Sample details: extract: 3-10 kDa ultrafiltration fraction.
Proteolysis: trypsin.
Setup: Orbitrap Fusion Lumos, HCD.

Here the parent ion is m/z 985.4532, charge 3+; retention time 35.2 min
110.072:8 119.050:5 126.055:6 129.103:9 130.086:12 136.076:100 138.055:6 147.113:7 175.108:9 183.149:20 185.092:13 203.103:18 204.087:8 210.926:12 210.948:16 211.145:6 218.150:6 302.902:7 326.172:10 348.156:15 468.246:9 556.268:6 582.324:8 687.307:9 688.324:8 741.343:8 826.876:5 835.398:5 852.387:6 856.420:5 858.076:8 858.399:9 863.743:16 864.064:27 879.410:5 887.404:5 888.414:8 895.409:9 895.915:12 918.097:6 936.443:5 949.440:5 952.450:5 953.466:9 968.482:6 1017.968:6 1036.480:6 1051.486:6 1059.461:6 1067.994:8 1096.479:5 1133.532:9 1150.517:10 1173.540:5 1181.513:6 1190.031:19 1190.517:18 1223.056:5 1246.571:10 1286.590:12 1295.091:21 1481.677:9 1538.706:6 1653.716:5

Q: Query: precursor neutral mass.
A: 2953.338 Da, which is the difference m/z − 1.00728 multiplied by 3.

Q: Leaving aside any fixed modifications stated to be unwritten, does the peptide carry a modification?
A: No.

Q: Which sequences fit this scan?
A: TTYPIDETMIHNGPPHNSNFGYSYAK (prob. 99%)

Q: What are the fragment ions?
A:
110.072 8 H immonium
119.050 5 ?
126.055 6 ?
129.103 9 y1-H2O
130.086 12 y1-NH3
136.076 100 Y immonium
138.055 6 ?
147.113 7 y1
175.108 9 a2
183.149 20 int. PI-CO
185.092 13 b2-H2O
203.103 18 b2
204.087 8 ?
210.926 12 ?
210.948 16 ?
211.145 6 int. PI
218.150 6 y2
302.902 7 ?
326.172 10 int. PID
348.156 15 b3-H2O
468.246 9 y4
556.268 6 ?
582.324 8 ?
687.307 9 ?
688.324 8 y6
741.343 8 y13++
826.876 5 y15++
835.398 5 y7
852.387 6 ?
856.420 5 ?
858.076 8 ?
858.399 9 ?
863.743 16 ?
864.064 27 ?
879.410 5 ?
887.404 5 ?
888.414 8 ?
895.409 9 y16++
895.915 12 y16++ isotope
918.097 6 ?
936.443 5 ?
949.440 5 y8
952.450 5 ?
953.466 9 ?
968.482 6 ?
1017.968 6 ?
1036.480 6 y9
1051.486 6 b19-H2O++
1059.461 6 ?
1067.994 8 y19++
1096.479 5 ?
1133.532 9 ?
1150.517 10 y10
1173.540 5 ?
1181.513 6 y21-NH3++
1190.031 19 y21++
1190.517 18 ?
1223.056 5 ?
1246.571 10 y22++
1286.590 12 y23-NH3++
1295.091 21 y23++
1481.677 9 y13
1538.706 6 y14
1653.716 5 ?